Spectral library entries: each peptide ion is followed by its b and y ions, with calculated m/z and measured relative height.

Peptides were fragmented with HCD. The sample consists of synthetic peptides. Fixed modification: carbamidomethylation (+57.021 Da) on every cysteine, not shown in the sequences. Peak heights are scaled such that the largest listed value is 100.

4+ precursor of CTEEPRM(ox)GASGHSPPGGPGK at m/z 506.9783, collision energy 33
Masse 147.113 Int. 9 y1
Masse 204.134 Int. 5 y2
Masse 256.645 Int. 10 y6^2
Masse 262.086 Int. 17 b2
Masse 301.187 Int. 15 y3
Masse 305.171 Int. 56 y7^2
Masse 348.687 Int. 2 y8^2
Masse 358.208 Int. 9 y4
Masse 391.128 Int. 10 b3
Masse 415.230 Int. 11 y5
Masse 417.217 Int. 11 y9^2
Masse 443.849 Int. 4 b12^3
Masse 472.859 Int. 1 b13^3
Masse 489.244 Int. 4 y11^2
Masse 502.581 Int. 21 y16^3
Masse 512.283 Int. 67 y6
Masse 520.171 Int. 6 b4
Masse 545.595 Int. 5 y17^3
Masse 553.273 Int. 4 y13^2
Masse 588.609 Int. 16 y18^3
Masse 596.740 Int. 9 b11^2
Masse 609.336 Int. 100 y7
Masse 622.292 Int. 9 y19^3
Masse 626.791 Int. 2 y14^2
Masse 665.269 Int. 2 b12^2
Masse 696.367 Int. 39 y8
Masse 708.785 Int. 4 b13^2
Masse 753.368 Int. 2 y16^2
Masse 833.426 Int. 2 y9
Masse 1192.472 Int. 4 b11

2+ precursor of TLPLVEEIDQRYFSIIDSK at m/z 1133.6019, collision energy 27
Masse 234.145 Int. 22 y2
Masse 349.172 Int. 11 y3
Masse 425.276 Int. 6 b4
Masse 462.256 Int. 10 y4
Masse 662.372 Int. 7 y6
Masse 846.436 Int. 5 b14^2
Masse 1010.540 Int. 5 b9
Masse 1026.536 Int. 100 y17^2
Masse 1083.078 Int. 5 y18^2
Masse 1256.663 Int. 11 y10
Masse 1294.700 Int. 5 b11
Masse 1371.690 Int. 8 y11
Masse 1604.832 Int. 6 b13
Masse 1613.817 Int. 5 y13
Masse 1691.864 Int. 6 b14
Masse 1742.859 Int. 5 y14
Masse 1804.948 Int. 5 b15

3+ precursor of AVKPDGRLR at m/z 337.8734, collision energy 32
Masse 171.113 Int. 5 b2
Masse 175.119 Int. 24 y1
Masse 251.166 Int. 76 y4^2
Masse 288.203 Int. 6 y2
Masse 308.680 Int. 100 y5^2
Masse 357.206 Int. 93 y6^2
Masse 421.254 Int. 12 y7^2
Masse 501.326 Int. 10 y4
Masse 616.353 Int. 11 y5
Masse 713.405 Int. 6 y6

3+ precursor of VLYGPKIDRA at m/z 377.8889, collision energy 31
Masse 213.160 Int. 6 b2
Masse 246.156 Int. 15 y2
Masse 301.685 Int. 12 y5^2
Masse 350.211 Int. 53 y6^2
Masse 361.183 Int. 20 y3
Masse 378.722 Int. 100 y7^2
Masse 460.253 Int. 57 y8^2
Masse 474.267 Int. 72 y4
Masse 516.795 Int. 31 y9^2
Masse 602.362 Int. 43 y5
Masse 699.415 Int. 33 y6
Masse 756.436 Int. 70 y7
Masse 919.500 Int. 17 y8

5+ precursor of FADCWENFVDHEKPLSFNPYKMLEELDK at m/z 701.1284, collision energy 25
Masse 147.113 Int. 20 y1
Masse 219.113 Int. 100 b2
Masse 262.140 Int. 9 y2
Masse 334.140 Int. 25 b3
Masse 375.224 Int. 7 y3
Masse 439.220 Int. 4 y7^2
Masse 494.170 Int. 14 b4
Masse 503.268 Int. 5 y8^2
Masse 504.266 Int. 11 y4
Masse 584.800 Int. 4 y9^2
Masse 608.646 Int. 16 y15^3
Masse 633.326 Int. 47 y10^2
Masse 680.250 Int. 13 b5
Masse 690.347 Int. 11 y11^2
Masse 694.359 Int. 8 y17^3
Masse 740.045 Int. 10 y18^3
Masse 746.393 Int. 19 y6
Masse 763.882 Int. 5 y12^2
Masse 778.388 Int. 47 y19^3
Masse 807.398 Int. 19 y13^2
Masse 809.292 Int. 8 b6
Masse 811.410 Int. 34 y20^3
Masse 860.433 Int. 42 y21^3
Masse 877.434 Int. 29 y7
Masse 898.448 Int. 75 y22^3
Masse 912.466 Int. 30 y15^2
Masse 923.335 Int. 8 b7
Masse 941.462 Int. 42 y23^3
Masse 976.514 Int. 7 y16^2
Masse 1003.488 Int. 46 y24^3
Masse 1005.529 Int. 15 y8
Masse 1056.832 Int. 5 y25^3
Masse 1168.592 Int. 4 y9
Masse 1216.612 Int. 6 y20^2
Masse 1265.645 Int. 6 y10

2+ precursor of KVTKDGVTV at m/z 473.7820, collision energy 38
Masse 118.086 Int. 35 y1
Masse 219.134 Int. 100 y2
Masse 228.171 Int. 12 b2
Masse 286.674 Int. 1 b5^2
Masse 315.184 Int. 2 b6^2
Masse 329.218 Int. 11 b3
Masse 364.719 Int. 2 b7^2
Masse 375.224 Int. 2 y4
Masse 415.243 Int. 2 b8^2
Masse 457.313 Int. 9 b4
Masse 490.251 Int. 1 y5
Masse 572.340 Int. 31 b5
Masse 618.346 Int. 12 y6
Masse 629.362 Int. 9 b6
Masse 719.393 Int. 31 y7
Masse 728.430 Int. 16 b7
Masse 818.462 Int. 10 y8
Masse 829.478 Int. 6 b8

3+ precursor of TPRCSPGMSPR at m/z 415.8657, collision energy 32
Masse 136.589 Int. 2 y2^2
Masse 175.119 Int. 19 y1
Masse 180.106 Int. 2 y3^2
Masse 199.108 Int. 2 b2
Masse 245.626 Int. 1 y4^2
Masse 258.123 Int. 4 b4^2
Masse 272.172 Int. 19 y2
Masse 301.639 Int. 6 b5^2
Masse 322.663 Int. 23 y6^2
Masse 350.166 Int. 1 b6^2
Masse 355.209 Int. 3 b3
Masse 359.204 Int. 41 y3
Masse 366.179 Int. 1 y7^2
Masse 378.677 Int. 2 b7^2
Masse 444.197 Int. 1 b8^2
Masse 490.244 Int. 36 y4
Masse 515.240 Int. 8 b4
Masse 524.245 Int. 10 y9^2
Masse 547.266 Int. 100 y5
Masse 572.771 Int. 50 y10^2
Masse 602.271 Int. 39 b5
Masse 644.318 Int. 39 y6
Masse 731.350 Int. 2 y7
Masse 756.346 Int. 17 b7
Masse 887.386 Int. 1 b8
Masse 891.381 Int. 2 y8

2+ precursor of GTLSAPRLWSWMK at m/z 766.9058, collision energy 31
Masse 147.113 Int. 96 y1
Masse 159.076 Int. 19 b2
Masse 272.160 Int. 9 b3
Masse 278.153 Int. 100 y2
Masse 359.193 Int. 15 b4
Masse 430.230 Int. 7 b5
Masse 464.233 Int. 32 y3
Masse 535.293 Int. 7 b10^2
Masse 551.265 Int. 24 y4
Masse 552.295 Int. 17 y8^2
Masse 587.813 Int. 14 y9^2
Masse 628.333 Int. 5 b11^2
Masse 631.329 Int. 28 y10^2
Masse 683.383 Int. 14 b7
Masse 687.871 Int. 35 y11^2
Masse 693.853 Int. 5 b12^2
Masse 737.344 Int. 9 y5
Masse 796.468 Int. 10 b8
Masse 850.428 Int. 5 y6
Masse 982.547 Int. 29 b9
Masse 1006.529 Int. 3 y7
Masse 1069.579 Int. 76 b10
Masse 1103.582 Int. 77 y8
Masse 1174.619 Int. 25 y9
Masse 1255.658 Int. 88 b11
Masse 1261.651 Int. 56 y10
Masse 1374.735 Int. 8 y11
Masse 1386.699 Int. 58 b12

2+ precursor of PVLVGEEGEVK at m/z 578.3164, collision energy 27
Masse 147.113 Int. 15 y1
Masse 197.128 Int. 84 b2
Masse 246.181 Int. 11 y2
Masse 310.213 Int. 60 b3
Masse 374.180 Int. 7 y7^2
Masse 409.281 Int. 23 b4
Masse 432.245 Int. 5 y4
Masse 480.256 Int. 7 y9^2
Masse 561.288 Int. 9 y5
Masse 690.330 Int. 7 y6
Masse 747.352 Int. 66 y7
Masse 846.420 Int. 55 y8
Masse 910.452 Int. 6 b9
Masse 959.504 Int. 100 y9
Masse 1058.573 Int. 13 y10

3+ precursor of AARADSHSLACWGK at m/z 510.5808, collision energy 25
Masse 147.113 Int. 7 y1
Masse 204.134 Int. 10 y2
Masse 355.172 Int. 58 b7^2
Masse 390.214 Int. 5 y3
Masse 398.688 Int. 62 b8^2
Masse 411.202 Int. 2 y7^2
Masse 455.230 Int. 16 b9^2
Masse 479.732 Int. 8 y8^2
Masse 485.247 Int. 90 b5
Masse 490.749 Int. 18 b10^2
Masse 523.248 Int. 100 y9^2
Masse 550.244 Int. 13 y4
Masse 570.764 Int. 17 b11^2
Masse 572.279 Int. 18 b6
Masse 621.281 Int. 42 y5
Masse 663.804 Int. 4 b12^2
Masse 692.315 Int. 13 b13^2
Masse 709.338 Int. 10 b7
Masse 734.365 Int. 33 y6
Masse 821.397 Int. 66 y7
Masse 980.491 Int. 2 b10

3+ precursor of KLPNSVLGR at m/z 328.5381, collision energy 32
Masse 175.119 Int. 93 y1
Masse 232.140 Int. 34 y2
Masse 242.186 Int. 5 b2
Masse 339.239 Int. 3 b3
Masse 345.224 Int. 100 y3
Masse 444.293 Int. 10 y4
Masse 453.282 Int. 7 b4
Masse 540.314 Int. 4 b5

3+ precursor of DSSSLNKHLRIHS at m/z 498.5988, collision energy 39
Masse 106.050 Int. 84 y1
Masse 203.066 Int. 54 b2
Masse 243.109 Int. 48 y2
Masse 356.193 Int. 12 y3
Masse 381.722 Int. 21 y6^2
Masse 445.770 Int. 19 y7^2
Masse 502.791 Int. 32 y8^2
Masse 512.294 Int. 38 y4
Masse 559.333 Int. 44 y9^2
Masse 602.849 Int. 58 y10^2
Masse 625.378 Int. 69 y5
Masse 646.365 Int. 38 y11^2
Masse 762.437 Int. 100 y6
Masse 890.532 Int. 23 y7
Masse 1004.575 Int. 25 y8

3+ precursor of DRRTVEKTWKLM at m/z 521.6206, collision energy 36
Masse 150.058 Int. 63 y1
Masse 214.622 Int. 5 b3^2
Masse 263.142 Int. 47 y2
Masse 265.146 Int. 4 b4^2
Masse 272.135 Int. 1 b2
Masse 314.680 Int. 1 b5^2
Masse 379.201 Int. 11 b6^2
Masse 391.237 Int. 5 y3
Masse 428.236 Int. 9 b3
Masse 443.249 Int. 12 b7^2
Masse 493.773 Int. 9 b8^2
Masse 577.317 Int. 2 y4
Masse 586.812 Int. 34 b9^2
Masse 628.353 Int. 2 b5
Masse 650.860 Int. 100 b10^2
Masse 707.402 Int. 15 b11^2
Masse 757.395 Int. 3 b6

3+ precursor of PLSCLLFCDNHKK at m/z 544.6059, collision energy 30
Masse 147.113 Int. 25 y1
Masse 211.144 Int. 35 b2
Masse 263.658 Int. 6 y4^2
Masse 275.208 Int. 17 y2
Masse 298.176 Int. 11 b3
Masse 401.187 Int. 11 y6^2
Masse 412.267 Int. 8 y3
Masse 458.207 Int. 31 b4
Masse 474.721 Int. 21 y7^2
Masse 526.310 Int. 12 y4
Masse 531.263 Int. 8 y8^2
Masse 571.291 Int. 47 b5
Masse 587.805 Int. 11 y9^2
Masse 641.337 Int. 21 y5
Masse 667.821 Int. 18 y10^2
Masse 684.375 Int. 21 b6
Masse 711.337 Int. 100 y11^2
Masse 743.352 Int. 5 b12^2
Masse 767.879 Int. 50 y12^2
Masse 801.367 Int. 58 y6
Masse 831.443 Int. 4 b7
Masse 948.436 Int. 73 y7
Masse 1061.520 Int. 27 y8
Masse 1174.604 Int. 9 y9